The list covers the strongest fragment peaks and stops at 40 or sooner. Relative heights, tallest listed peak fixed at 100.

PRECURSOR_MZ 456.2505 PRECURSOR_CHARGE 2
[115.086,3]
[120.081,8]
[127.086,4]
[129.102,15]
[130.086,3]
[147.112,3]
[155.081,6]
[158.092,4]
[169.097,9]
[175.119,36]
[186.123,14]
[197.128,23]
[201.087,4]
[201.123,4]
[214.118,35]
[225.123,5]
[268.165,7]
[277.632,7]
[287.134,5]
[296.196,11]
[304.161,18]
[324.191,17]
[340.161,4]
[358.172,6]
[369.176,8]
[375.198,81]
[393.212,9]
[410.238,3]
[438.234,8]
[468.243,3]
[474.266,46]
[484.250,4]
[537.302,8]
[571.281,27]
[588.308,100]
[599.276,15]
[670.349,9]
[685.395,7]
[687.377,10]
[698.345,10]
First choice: (pyro)-QLVNVAER (99%)
Molecular formula: C39H66N12O13 | Calculated mass: 910.4872 Da | Intensity explained: 78% | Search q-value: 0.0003 | Protein: Collagen alpha-6(VI) chain (COL6A6, A6NMZ7) | Position in protein: 1374-1381 | Observed mass: 910.486 Da | Order not fixed by the main ion series: Q1-L2
Interpreted peaks: y1-NH3 (158.092), y1 (175.119), internal VN-CO (186.123), a2 (197.128), internal AE (201.087), internal VN (214.118), b2 (225.123), y2-NH3 (287.134), a3 (296.196), y2 (304.161), b3 (324.191), y3-NH3 (358.172), y3 (375.198), a4 (410.238), b4 (438.234), y4 (474.266), b5 (537.302), y5-NH3 (571.281), y5 (588.308), y6-NH3 (670.349), y6 (687.377)

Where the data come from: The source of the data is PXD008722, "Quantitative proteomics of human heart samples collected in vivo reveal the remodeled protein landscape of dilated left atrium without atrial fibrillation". Taxonomy: Homo sapiens. The sample was digested using trypsin. Spectra were acquired by HCD fragmentation; the instrument was Q Exactive.